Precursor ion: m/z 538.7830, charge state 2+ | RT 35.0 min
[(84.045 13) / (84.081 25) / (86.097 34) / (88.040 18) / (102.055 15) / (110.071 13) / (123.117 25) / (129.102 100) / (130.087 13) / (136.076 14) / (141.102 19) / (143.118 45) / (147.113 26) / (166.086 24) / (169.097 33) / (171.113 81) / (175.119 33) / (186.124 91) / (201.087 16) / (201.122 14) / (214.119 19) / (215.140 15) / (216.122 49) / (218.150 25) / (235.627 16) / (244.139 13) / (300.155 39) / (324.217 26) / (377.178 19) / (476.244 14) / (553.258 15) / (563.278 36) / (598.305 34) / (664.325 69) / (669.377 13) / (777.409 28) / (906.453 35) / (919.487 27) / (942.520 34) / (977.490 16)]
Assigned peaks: imm E-H2O at 84.045, imm L/I at 86.097, imm D at 88.040, imm E at 102.055, a2 at 143.118, b2 at 171.113, y1 at 175.119, b3 at 300.155, y3 at 377.178, y4 at 476.244, y5 at 563.278, y6 at 664.325, y7 at 777.409, y8 at 906.453, y9 at 977.490
Sequence: VAELTSVSDR, 0.99
Chemical formula: C44H77N13O18 | Precursor mass error: +0.5 ppm | Bond coverage: 8 of 9 | Taxon: Ectocarpus siliculosus | Precursor neutral mass: 1075.551 Da | Stretches of unproven order: S8-D9

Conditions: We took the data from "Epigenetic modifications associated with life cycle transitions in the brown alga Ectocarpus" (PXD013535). The sample was taken from Ectocarpus siliculosus. Experimental condition: strain: Ec32; material: histones from isolated nuclei; extract: acid-extracted histones, SDS-PAGE gel band, protease digest. Peptides were produced with trypsin as the protease. Instrument: Q Exactive HF-X (fragmentation by HCD).